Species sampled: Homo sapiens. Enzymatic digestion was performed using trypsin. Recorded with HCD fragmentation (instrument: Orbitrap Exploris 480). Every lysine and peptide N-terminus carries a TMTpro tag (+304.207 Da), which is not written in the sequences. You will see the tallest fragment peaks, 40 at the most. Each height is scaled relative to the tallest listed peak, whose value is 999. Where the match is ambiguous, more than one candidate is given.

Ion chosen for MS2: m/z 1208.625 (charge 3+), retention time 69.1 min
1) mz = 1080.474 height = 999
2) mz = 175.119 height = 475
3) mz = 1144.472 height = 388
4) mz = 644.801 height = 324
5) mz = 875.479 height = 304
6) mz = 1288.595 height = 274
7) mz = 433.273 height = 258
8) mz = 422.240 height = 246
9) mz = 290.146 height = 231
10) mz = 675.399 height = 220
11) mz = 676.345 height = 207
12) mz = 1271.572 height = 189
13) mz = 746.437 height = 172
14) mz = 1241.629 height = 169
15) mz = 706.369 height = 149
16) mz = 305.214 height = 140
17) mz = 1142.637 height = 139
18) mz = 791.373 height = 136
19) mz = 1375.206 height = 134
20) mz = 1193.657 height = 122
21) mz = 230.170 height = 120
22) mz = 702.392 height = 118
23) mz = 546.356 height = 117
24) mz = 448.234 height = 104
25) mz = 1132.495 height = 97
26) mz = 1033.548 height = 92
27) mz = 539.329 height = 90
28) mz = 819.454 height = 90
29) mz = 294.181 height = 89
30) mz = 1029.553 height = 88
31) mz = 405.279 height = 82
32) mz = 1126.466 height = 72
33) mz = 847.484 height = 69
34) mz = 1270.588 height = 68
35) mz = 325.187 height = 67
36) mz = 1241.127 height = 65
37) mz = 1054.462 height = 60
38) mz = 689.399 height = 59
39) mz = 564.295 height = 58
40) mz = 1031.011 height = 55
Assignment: QLEAEPGLPPVQPVFITVDPERDDVEAMAR as its M+1 isotope (75%); or QLEAEPGLPPVQ(deam)PVFITVDPERDDVEAMAR (5%)
The extra dalton could be deamidation or an isotope peak.
Protein match: Protein SCO2 homolog, mitochondrial (SCO2, O43819)
Protein's organism: Homo sapiens
Neutral mass: 3622.853 Da (M+1 peak)
Identified fragments under the best match: y1 = 175.119; internal PPV = 294.181; whole tag = 305.214; internal PVQ = 325.187; a1 = 405.279; internal PPVQ = 422.240; b1 = 433.273; y4 = 448.234; b2 = 546.356; y11^2+ = 644.801; b3 = 675.399; y6 = 676.345; b4 = 746.437; y7 = 791.373; a5 = 847.484; b5 = 875.479; b7 = 1029.553; b8 = 1142.637; y22^2+ = 1241.127; y22^2+ iso1 = 1241.629; y11-18 = 1270.588; y11-17 = 1271.572; y11 = 1288.595